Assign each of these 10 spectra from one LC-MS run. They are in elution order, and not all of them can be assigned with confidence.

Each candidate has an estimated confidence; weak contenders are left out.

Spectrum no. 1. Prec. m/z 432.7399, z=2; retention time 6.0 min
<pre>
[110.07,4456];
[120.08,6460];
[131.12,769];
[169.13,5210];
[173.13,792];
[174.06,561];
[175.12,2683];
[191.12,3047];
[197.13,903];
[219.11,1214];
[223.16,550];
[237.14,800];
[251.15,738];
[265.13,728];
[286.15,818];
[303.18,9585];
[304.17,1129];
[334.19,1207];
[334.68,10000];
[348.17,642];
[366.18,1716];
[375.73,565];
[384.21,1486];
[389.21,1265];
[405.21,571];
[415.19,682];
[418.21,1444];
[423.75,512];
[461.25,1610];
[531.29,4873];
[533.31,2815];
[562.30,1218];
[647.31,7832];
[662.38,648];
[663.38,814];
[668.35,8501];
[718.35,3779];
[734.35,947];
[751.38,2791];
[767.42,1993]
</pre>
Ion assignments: 175.12 y1, 303.18 y2, 418.21 y3, 531.29 y4, 668.35 y5, 334.68 y5(2+), 767.42 y6, 384.21 y6(2+), 197.13 b2, 334.19 b3, 562.30 b5, 286.15 y2-NH3, 169.13 a2, 223.16 int. HL-CO, 237.14 int. VH, 251.15 int. HL, 366.18 int. HLD, 110.07 imm. H
First choice: PVHLDQR
Posterior probability: 99%

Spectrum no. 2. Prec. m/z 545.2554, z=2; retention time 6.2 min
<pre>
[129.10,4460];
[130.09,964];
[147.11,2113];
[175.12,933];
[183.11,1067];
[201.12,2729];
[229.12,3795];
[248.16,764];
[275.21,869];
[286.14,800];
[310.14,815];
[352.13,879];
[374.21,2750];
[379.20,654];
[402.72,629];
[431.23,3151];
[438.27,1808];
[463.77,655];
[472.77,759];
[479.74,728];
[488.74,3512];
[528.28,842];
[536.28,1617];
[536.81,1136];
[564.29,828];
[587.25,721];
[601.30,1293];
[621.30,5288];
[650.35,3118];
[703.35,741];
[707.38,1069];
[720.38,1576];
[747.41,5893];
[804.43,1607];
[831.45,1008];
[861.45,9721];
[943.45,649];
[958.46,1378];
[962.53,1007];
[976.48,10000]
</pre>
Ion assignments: 147.11 y1, 248.16 y2, 379.20 y3, 564.29 y5, 621.30 y6, 720.38 y7, 129.10 y1-H2O, 130.09 y1-NH3, 703.35 y7-NH3, 352.13 b4-H2O
First choice: [-18.0106]-ENGSVGGQMTK
Posterior probability: 70%

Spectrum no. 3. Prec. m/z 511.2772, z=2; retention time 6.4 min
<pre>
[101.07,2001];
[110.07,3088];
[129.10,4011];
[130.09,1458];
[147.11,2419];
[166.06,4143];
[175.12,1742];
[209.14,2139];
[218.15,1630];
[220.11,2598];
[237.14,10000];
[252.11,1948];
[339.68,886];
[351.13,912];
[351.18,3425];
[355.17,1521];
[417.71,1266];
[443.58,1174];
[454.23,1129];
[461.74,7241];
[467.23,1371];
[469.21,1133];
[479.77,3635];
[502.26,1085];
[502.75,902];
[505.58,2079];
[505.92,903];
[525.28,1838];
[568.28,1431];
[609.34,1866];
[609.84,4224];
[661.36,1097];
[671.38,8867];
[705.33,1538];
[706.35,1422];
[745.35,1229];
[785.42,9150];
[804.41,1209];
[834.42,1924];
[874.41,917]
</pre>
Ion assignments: 147.11 y1, 218.15 y2, 671.38 y6, 785.42 y7, 461.74 y8(2+), 237.14 b2, 351.18 b3, 705.33 b6, 804.41 b7, 129.10 y1-H2O, 130.09 y1-NH3, 209.14 a2, 252.11 int. HN, 355.17 int. PQE, 454.23 int. PQEV, 469.21 int. NPQE, 101.07 imm. Q, 110.07 imm. H
First choice: VHNPQEVAK
Posterior probability: 99%
Peptide ends: one end was not made by the enzyme

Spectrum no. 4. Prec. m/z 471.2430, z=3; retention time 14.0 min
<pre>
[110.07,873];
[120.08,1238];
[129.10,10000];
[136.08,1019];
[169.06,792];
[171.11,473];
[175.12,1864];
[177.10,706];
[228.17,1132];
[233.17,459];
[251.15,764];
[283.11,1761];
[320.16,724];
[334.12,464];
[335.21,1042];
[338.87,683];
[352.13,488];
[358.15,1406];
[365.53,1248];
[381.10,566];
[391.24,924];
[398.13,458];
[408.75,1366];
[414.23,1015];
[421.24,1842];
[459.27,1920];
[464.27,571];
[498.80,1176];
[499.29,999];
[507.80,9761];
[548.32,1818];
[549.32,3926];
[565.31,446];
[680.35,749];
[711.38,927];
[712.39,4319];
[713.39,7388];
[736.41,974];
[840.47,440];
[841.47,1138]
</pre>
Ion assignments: 175.12 y1, 335.21 y6(2+), 408.75 y7(2+), 459.27 y8(2+), 507.80 y9(2+), 565.31 y10(2+), 169.06 b2, 283.11 b3, 398.13 b4, 498.80 y9-H2O(2+), 499.29 y9-NH3(2+), 381.10 b4-NH3, 120.08 imm. F
First choice: [-18.0106]-EGNDPTFGARPLR
Posterior probability: 70%

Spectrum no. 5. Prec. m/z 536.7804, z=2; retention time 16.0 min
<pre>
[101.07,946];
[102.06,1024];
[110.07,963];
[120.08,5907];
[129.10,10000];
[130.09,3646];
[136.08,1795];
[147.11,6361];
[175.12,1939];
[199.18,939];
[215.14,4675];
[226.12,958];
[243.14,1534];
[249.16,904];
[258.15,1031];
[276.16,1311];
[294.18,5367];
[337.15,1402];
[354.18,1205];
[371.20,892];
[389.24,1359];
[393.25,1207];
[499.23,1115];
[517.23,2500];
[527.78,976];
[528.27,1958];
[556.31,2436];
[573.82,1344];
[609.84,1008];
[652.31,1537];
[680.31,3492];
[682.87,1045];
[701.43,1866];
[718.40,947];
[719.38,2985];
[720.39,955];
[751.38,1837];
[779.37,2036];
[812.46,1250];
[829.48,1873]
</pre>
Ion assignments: 147.11 y1, 294.18 y2, 393.25 y3, 556.31 y4, 719.38 y5, 354.18 b3, 517.23 b4, 680.31 b5, 779.37 b6, 129.10 y1-H2O, 130.09 y1-NH3, 337.15 b3-NH3, 499.23 b4-H2O, 652.31 a5, 751.38 a6, 527.78 precursor-H2O(2+), 528.27 precursor-NH3(2+), 102.06 imm. E, 120.08 imm. F, 136.08 imm. Y
First choice: [-18.0106]-ENKYYVFK
Posterior probability: 75%

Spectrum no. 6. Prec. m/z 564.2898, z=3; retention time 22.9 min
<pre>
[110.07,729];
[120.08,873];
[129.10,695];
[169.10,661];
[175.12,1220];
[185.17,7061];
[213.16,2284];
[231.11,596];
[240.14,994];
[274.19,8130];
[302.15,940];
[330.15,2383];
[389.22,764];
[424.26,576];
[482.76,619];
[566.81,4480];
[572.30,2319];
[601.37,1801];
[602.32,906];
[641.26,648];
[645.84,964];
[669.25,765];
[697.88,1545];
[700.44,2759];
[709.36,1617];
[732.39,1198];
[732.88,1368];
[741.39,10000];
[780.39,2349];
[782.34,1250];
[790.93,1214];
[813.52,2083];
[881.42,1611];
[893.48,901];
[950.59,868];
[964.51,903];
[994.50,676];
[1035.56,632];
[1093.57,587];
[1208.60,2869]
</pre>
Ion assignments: 175.12 y1, 572.30 y4, 709.36 y5, 780.39 y6, 893.48 y7, 964.51 y8, 482.76 y8(2+), 1035.56 y9, 566.81 y10(2+), 602.32 y11(2+), 645.84 y12(2+), 330.15 b3, 231.11 a2, 302.15 a3, 240.14 int. APA, 424.26 int. PAAIA, 110.07 imm. H, 120.08 imm. F
First choice: [-18.0106]-EFAASAPAAIAHPNWR
Posterior probability: 70%

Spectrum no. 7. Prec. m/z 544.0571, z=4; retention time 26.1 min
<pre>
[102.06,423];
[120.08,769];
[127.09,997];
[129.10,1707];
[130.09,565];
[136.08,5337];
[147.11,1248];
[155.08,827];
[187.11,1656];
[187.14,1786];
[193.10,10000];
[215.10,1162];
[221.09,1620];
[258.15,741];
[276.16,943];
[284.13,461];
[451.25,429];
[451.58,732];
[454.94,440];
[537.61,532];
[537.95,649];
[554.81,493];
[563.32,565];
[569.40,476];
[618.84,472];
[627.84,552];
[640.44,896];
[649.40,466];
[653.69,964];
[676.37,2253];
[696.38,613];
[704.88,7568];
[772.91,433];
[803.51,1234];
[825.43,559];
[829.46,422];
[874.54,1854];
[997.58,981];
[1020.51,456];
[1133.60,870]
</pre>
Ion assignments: 147.11 y1, 772.91 y13(2+), 829.46 y14(2+), 653.69 y17(3+), 676.37 b18(3+), 129.10 y1-H2O, 130.09 y1-NH3, 187.14 a2, 120.08 imm. F
First choice: TLTSLIDKFN[+0.9840]ATHKDIQVK
Posterior probability: 35%
Lower-ranked matches: TLTSLIDKFNATHKDIQ[+0.9840]VK (confidence 15%)
The site of the modification is ambiguous.

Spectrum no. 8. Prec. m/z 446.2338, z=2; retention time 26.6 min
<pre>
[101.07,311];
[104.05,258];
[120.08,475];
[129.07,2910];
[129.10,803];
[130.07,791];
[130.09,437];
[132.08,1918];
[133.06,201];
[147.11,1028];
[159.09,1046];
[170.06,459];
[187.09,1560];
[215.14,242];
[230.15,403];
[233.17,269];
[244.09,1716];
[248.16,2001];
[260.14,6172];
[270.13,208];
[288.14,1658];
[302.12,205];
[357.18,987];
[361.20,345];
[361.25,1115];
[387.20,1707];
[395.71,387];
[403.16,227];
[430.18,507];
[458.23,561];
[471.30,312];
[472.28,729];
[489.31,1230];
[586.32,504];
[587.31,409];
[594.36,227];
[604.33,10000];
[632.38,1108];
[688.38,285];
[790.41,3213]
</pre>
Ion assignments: 147.11 y1, 248.16 y2, 361.25 y3, 489.31 y4, 604.33 y5, 790.41 y6, 395.71 y6(2+), 288.14 b2, 403.16 b3, 129.10 y1-H2O, 130.09 y1-NH3, 230.15 y2-H2O, 471.30 y4-H2O, 472.28 y4-NH3, 586.32 y5-H2O, 587.31 y5-NH3, 387.20 y6-NH3(2+), 270.13 b2-H2O, 260.14 a2, 215.14 int. LT, 244.09 int. DQ, 302.12 int. WD, 357.18 int. DQL, 430.18 int. WDQ, 458.23 int. DQLT, 101.07 imm. Q, 159.09 imm. W
First choice: TWDQLTK
Posterior probability: 99%
Peptide ends: one end was not made by the enzyme

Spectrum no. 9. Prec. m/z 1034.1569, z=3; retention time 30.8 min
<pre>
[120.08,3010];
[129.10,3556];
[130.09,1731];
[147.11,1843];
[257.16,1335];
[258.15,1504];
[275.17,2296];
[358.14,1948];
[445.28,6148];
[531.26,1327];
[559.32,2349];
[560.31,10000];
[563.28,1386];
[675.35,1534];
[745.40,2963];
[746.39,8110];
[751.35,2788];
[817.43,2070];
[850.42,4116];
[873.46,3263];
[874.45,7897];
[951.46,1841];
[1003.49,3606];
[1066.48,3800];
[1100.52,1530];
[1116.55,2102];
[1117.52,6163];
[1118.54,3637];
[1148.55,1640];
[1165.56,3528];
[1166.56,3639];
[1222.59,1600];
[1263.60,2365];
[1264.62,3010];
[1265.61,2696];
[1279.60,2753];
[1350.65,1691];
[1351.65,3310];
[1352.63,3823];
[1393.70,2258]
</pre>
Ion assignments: 147.11 y1, 275.17 y2, 445.28 y4, 560.31 y5, 746.39 y6, 817.43 y7, 874.45 y8, 1003.49 y9, 1117.52 y10, 1264.62 y11, 1351.65 y12, 563.28 b5, 751.35 b7, 850.42 b8, 951.46 b9, 1066.48 b10, 1165.56 b11, 1222.59 b12, 1279.60 b13, 129.10 y1-H2O, 130.09 y1-NH3, 257.16 y2-H2O, 258.15 y2-NH3, 1100.52 y10-NH3, 1166.56 y22-H2O(2+), 1148.55 b11-NH3, 358.14 int. NDQ, 120.08 imm. F
First choice: ATFKDGMVTDVGGINDQSFNEGAWN[+0.9840]GLQK
Posterior probability: 98%

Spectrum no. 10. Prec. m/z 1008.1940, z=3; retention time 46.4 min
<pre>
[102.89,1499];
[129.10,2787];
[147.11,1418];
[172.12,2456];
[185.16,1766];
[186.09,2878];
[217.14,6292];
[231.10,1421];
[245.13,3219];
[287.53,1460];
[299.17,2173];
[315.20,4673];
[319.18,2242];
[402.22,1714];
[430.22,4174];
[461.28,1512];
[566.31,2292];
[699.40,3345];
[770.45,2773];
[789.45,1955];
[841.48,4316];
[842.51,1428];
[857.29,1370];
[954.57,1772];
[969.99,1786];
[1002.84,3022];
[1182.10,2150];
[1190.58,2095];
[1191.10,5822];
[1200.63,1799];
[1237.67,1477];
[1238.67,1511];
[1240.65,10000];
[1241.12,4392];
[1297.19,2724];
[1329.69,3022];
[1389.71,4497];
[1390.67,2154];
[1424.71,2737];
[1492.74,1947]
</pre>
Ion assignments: 147.11 y1, 461.28 y4, 789.45 y7, 1237.67 y10, 1191.10 y21(2+), 1240.65 y22(2+), 1297.19 y23(2+), 1389.71 y25(2+), 245.13 b2, 430.22 b4, 699.40 b7, 129.10 y1-H2O, 315.20 y3-H2O, 1182.10 y21-H2O(2+), 217.14 a2, 402.22 a4, 299.17 int. IGQ, 1238.67 y10 isotope
First choice: MIGQIVGNETEAN[+0.9840]KLADYWVNTLQSVK
Posterior probability: 35%
Lower-ranked matches: MIGQIVGN[+0.9840]ETEANKLADYWVNTLQSVK (confidence 35%); MIGQIVGNETEANKLADYWVN[+0.9840]TLQSVK (confidence 15%)

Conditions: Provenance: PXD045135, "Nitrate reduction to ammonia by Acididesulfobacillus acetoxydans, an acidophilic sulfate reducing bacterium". This one is from Acididesulfobacillus acetoxydans. The sample: strain: DSM 29876; material: cells; medium: anoxic basal medium with glycerol and yeast extract; time: mid-exponential phase; treatment: nitrate as electron acceptor (20 mM nitrate). Protein digestion was performed with trypsin. MS instrument: Orbitrap Exploris 480 | fragmentation: HCD.